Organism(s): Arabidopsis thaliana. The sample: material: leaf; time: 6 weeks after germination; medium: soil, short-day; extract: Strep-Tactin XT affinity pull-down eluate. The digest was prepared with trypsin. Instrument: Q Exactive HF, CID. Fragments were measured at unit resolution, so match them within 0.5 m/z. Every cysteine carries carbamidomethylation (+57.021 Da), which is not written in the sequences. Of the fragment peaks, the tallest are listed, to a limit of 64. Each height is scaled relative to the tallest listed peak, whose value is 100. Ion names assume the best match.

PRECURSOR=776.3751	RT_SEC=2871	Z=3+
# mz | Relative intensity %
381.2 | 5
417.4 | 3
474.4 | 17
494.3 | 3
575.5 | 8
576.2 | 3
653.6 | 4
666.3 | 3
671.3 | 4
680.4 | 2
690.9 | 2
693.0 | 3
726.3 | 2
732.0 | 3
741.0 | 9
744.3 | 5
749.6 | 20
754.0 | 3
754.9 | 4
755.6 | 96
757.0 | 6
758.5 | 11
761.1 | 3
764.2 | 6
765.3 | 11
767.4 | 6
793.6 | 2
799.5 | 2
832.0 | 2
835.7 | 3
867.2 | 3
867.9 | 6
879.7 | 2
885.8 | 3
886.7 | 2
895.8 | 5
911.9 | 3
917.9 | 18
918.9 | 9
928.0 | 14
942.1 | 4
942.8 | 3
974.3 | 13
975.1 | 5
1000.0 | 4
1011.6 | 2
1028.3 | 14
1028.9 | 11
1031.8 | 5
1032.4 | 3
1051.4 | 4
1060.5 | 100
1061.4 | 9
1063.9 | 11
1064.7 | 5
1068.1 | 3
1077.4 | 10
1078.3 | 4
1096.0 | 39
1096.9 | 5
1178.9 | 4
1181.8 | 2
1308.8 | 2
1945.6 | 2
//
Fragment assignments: 474.4 [y4] | 793.6 [y7] | 575.5 [y10++] | 867.2 [y17++] | 917.9 [y18++] | 974.3 [y19++] | 1031.8 [y20++] | 1060.5 [y21++] | 381.2 [b4] | 494.3 [b5] | 666.3 [b7] | 879.7 [b10] | 1063.9 [b12] | 1077.4 [b22++] | 1068.1 [b22-H2O++]
Ranked matches:
1. HAGDLTAAAALADEARGM[Oxidation]DLADR: 99%
Chemical formula: C94H155N31O36S | Monoisotopic mass: 2326.0972 Da | Mass error: +2.7 ppm | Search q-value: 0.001 | Measured neutral mass: 2326.103 Da | Stretches of unproven order: H1-A2, L11-A12, E14-R16, G17-D19, L20-D22